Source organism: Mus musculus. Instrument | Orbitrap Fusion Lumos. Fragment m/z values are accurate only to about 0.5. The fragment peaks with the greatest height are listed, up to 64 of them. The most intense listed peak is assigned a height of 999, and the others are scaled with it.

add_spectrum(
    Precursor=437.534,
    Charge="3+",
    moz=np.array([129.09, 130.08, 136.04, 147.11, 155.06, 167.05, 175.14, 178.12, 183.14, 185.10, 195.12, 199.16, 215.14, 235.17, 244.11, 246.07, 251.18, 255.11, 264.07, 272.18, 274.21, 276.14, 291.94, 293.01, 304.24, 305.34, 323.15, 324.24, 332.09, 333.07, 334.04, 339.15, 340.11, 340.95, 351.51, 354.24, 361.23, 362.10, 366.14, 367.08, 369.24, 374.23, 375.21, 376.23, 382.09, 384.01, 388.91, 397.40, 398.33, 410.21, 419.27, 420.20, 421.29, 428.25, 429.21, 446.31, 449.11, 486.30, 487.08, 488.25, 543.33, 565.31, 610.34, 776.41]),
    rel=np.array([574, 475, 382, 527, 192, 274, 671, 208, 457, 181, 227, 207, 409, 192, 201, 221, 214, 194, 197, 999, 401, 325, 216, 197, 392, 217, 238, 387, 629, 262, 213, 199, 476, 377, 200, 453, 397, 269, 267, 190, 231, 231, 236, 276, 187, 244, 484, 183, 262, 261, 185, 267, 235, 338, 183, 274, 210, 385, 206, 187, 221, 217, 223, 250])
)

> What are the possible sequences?
1. LEPPPS[+79.9663]PHSNR	95%

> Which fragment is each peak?
175.14 [y1+ +R], 376.23 [y3+ +SN], 610.34 [y5+ +PH], 486.30 [y8++ +PPS[+79.9663]], 340.11 [b3+ +LEP], 776.41 [y7-H3PO4+], 215.14 [a2+], 388.91 [y7-H3PO4++ or y6++], 419.27 [b4-H2O+ or b8-H3PO4++]

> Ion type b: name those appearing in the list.
b3.

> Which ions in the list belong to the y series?
y1, y3, y5 and y8.

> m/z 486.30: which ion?
m/z 486.30 is y8++: the last 8 residues (PPSPHSNR), charge 2+.

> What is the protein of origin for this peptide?
Arf-GAP with GTPase, ANK repeat and PH domain-containing protein 3 (Agap3, Q8VHH5), residues 568 to 578.